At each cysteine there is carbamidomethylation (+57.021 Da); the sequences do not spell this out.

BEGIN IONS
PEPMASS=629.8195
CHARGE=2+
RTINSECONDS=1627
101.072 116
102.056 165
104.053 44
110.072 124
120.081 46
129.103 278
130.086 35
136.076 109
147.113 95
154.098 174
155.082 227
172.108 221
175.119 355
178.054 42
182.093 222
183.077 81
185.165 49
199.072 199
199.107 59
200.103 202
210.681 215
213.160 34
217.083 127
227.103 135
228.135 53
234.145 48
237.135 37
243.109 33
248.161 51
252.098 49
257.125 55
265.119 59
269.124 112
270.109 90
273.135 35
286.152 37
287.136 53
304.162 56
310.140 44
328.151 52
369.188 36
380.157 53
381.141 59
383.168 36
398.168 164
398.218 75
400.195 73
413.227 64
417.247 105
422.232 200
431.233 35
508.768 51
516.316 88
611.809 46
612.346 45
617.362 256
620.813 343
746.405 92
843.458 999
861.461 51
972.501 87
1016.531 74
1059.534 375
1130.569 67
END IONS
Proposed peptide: QASEPETVIER
ID confidence: confident
Competing matches: none in contention
Monoisotopic mass: 1257.6201 Da | Precursor error: +3.5 ppm | Explained intensity: 68% | Cleavages seen: 10 of 10 | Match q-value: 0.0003 | Neutral mass: 1257.624 Da | Order taken from the database: none
Fragment matches: a1+ (101.072), immonium E (102.056), a2+ (172.108), y1+ (175.119), b2-H2O+ (182.093), b2-NH3+ (183.077), internal VI-CO (185.165), internal SE-H2O (199.072), internal EP-CO (199.107), b2+ (200.103), internal VI (213.160), internal SE (217.083), internal EP (227.103), b3-H2O+ (269.124), b3-NH3+ (270.109), y2-H2O+ (286.152), b3+ (287.136), y2+ (304.162), internal PET-H2O (310.140), internal PET (328.151), b4-H2O+ (398.168), y7-H2O++ (413.227), y3+ (417.247), y7++ (422.232), y4+ (516.316), y5+ (617.362), precursor-H2O++ (620.813), y6+ (746.405), y7+ (843.458), y8+ (972.501), y9+ (1059.534), y10+ (1130.569)

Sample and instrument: In terms of species, the sample is from Macrostomum lignano. Sample conditions: strain: DV1; material: tail tissue; extract: deglycosylated. Peptides were produced with trypsin as the protease. MS instrument: Q Exactive | fragmentation: HCD.